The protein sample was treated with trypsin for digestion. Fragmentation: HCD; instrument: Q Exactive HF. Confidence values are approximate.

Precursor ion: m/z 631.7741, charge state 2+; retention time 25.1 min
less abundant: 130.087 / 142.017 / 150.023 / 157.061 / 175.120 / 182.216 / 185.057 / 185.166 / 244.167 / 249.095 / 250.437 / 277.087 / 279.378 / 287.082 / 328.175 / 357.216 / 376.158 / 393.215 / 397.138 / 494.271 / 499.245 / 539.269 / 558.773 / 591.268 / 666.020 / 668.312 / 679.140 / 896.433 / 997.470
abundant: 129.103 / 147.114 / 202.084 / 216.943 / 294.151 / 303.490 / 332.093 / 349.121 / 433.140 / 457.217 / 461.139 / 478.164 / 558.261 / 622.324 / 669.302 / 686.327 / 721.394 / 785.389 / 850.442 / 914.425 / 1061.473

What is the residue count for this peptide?
Its length is 10 residues.

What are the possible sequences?
* SNM(ox)EVQTYM(ox)K (prob. 99%)

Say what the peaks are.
{"129.103": "y1-H2O", "130.087": "y1-NH3", "147.114": "y1", "185.057": "b2-NH3", "202.084": "b2", "249.095": "int(M(ox)E-CO)", "277.087": "int(M(ox)E)", "294.151": "y2", "332.093": "b3-NH3", "349.121": "b3", "376.158": "int(M(ox)EV)", "393.215": "y3-CH4SO", "457.217": "y3", "461.139": "b4-NH3", "478.164": "b4", "558.261": "y4", "622.324": "y5-CH4SO", "668.312": "y5-H2O", "669.302": "y5-NH3", "686.327": "y5", "721.394": "y6-CH4SO", "785.389": "y6", "850.442": "y7-CH4SO", "896.433": "y7-H2O", "914.425": "y7", "997.470": "y8-CH4SO", "1061.473": "y8"}

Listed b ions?
b2, b3 and b4.

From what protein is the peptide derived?
Brahma associated protein 55kD (Bap55, Q7K012), residues 85 to 94.